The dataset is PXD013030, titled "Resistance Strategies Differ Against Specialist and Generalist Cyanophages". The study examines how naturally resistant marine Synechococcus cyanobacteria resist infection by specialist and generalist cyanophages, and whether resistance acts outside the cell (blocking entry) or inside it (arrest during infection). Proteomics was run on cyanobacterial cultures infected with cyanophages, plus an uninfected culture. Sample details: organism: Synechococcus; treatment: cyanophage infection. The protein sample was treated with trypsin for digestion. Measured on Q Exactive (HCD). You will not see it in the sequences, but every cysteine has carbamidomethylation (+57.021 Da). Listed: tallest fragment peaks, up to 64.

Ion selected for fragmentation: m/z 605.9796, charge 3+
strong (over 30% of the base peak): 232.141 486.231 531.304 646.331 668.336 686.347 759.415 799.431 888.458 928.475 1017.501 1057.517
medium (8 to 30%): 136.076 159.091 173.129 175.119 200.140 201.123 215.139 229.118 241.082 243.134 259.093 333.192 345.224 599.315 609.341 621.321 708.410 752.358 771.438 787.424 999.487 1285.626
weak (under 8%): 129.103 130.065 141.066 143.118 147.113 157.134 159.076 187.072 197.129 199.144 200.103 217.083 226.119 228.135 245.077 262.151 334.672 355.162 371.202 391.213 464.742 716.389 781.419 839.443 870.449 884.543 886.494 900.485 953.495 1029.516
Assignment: RVDDISLEEIDWLGR (secure)
Modifications: none
Elemental formula: C79H126N22O27
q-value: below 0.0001
Order taken from the database: R1-D3
Ion assignments:
646.331,y5
531.304,y4
686.347,b6
799.431,b7
668.336,b6-H2O
888.458,y7
1057.517,b9
759.415,y6
928.475,b8
486.231,b4
232.141,y2
1017.501,y8
599.315,b5
345.224,y3
159.091,immonium W
175.119,y1
259.093,internal EE
771.438,a7
201.123,internal IS
173.129,internal IS-CO
243.134,internal LE
1285.626,b11
215.139,internal LE-CO
999.487,y8-H2O
229.118,internal DI
241.082,internal EE-H2O
334.672,b6-H2O 2+
781.419,b7-H2O
391.213,b7-H2O 2+
1029.516,a9
870.449,y7-H2O
371.202,b3
464.742,b8 2+
900.485,a8